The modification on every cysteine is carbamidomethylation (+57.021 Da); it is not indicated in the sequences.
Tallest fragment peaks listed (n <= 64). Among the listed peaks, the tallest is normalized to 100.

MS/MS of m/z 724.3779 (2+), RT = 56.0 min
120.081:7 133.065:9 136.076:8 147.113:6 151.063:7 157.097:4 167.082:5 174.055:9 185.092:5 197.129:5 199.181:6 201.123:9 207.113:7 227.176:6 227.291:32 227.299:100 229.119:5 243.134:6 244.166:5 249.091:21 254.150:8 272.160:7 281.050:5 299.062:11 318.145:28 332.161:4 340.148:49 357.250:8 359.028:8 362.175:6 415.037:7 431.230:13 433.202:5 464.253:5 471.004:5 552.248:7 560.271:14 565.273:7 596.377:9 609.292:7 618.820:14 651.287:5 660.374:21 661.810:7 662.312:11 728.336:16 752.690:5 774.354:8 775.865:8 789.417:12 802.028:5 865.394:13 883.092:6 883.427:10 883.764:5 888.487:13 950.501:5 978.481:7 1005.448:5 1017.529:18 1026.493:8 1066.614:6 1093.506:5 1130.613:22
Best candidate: VW[Dioxidation]LEVEPVGM[Oxidation]LK
Estimated confidence: 85%
Theoretical neutral mass: 1446.7429 Da
Matched intensity: 24%
Bonds covered: 7 of 11
Protein's organism: Homo sapiens
Residues the ladder does not order: V1-W2, P7-V8, G9-L11
Explained peaks: 147.113 = y1; 464.253 = y4; 660.374 = y6; 789.417 = y7; 888.487 = y8; 1017.529 = y9; 1130.613 = y10; 318.145 = b2; 431.230 = b3; 560.271 = b4; 596.377 = y6-CH4SO; 1066.614 = y10-CH4SO; 254.150 = int PVG

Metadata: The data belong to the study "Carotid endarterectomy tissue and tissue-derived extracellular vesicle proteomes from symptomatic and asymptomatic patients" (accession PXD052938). Sample species: Homo sapiens. Carotid endarterectomy specimens from symptomatic and asymptomatic patients were dissected into the maximally diseased plaque zone and adjacent marginal zones. Extracellular vesicles were isolated from each region and profiled by label-free proteomics alongside a subset of intact tissues. The aim is to see how the plaque vesicle proteome differs by symptom status and tissue region. Peptides were produced with trypsin as the protease. MS/MS on Orbitrap Exploris 480, fragmentation by HCD.